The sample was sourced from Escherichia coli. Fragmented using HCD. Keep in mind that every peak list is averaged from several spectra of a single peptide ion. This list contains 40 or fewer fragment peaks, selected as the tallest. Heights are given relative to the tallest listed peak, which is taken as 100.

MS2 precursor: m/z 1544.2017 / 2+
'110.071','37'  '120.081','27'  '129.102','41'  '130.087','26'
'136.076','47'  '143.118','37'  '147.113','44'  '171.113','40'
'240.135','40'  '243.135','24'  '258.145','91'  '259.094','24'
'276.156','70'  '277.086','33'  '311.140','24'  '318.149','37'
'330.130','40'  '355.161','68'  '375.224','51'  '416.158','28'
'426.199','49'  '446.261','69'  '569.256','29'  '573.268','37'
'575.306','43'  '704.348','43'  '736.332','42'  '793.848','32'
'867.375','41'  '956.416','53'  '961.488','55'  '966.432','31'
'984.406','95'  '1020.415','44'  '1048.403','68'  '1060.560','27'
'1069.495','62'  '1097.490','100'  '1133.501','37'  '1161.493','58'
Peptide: GIM[Oxidation]EGEYDHLPEQAFYMVGSIEEAVEK, near certain, 99%
Modifications: oxidation on M3
Formula: C136H203N31O47S2
Explained intensity: 90%
Bonds covered: 14 of 26
Protein match: ATP synthase subunit beta (atpD, P0ABB4)
Residues: 430-456
Taxon: Escherichia coli
Peak assignments: {"110.071": "imm H", "120.081": "imm F", "129.102": "y1-H2O", "130.087": "y1-NH3", "136.076": "imm Y", "143.118": "a2", "147.113": "y1", "171.113": "b2", "243.135": "internal-IE", "258.145": "y2-H2O", "259.094": "internal-EE", "276.156": "y2", "277.086": "internal-M[Oxidation]E", "311.140": "internal-FY", "318.149": "b3", "330.130": "internal-EEA", "355.161": "internal-PEQ", "375.224": "y3", "416.158": "internal-YDH", "426.199": "internal-PEQA", "446.261": "y4", "569.256": "b6-CH4SO", "573.268": "internal-PEQAF", "575.306": "y5", "704.348": "y6", "736.332": "internal-PEQAFY", "793.848": "b14(2+)", "867.375": "b15(2+)", "961.488": "y9", "984.406": "b9-CH4SO", "1020.415": "a9", "1048.403": "b9", "1060.560": "y10", "1097.490": "b10-CH4SO", "1133.501": "a10", "1161.493": "b10"}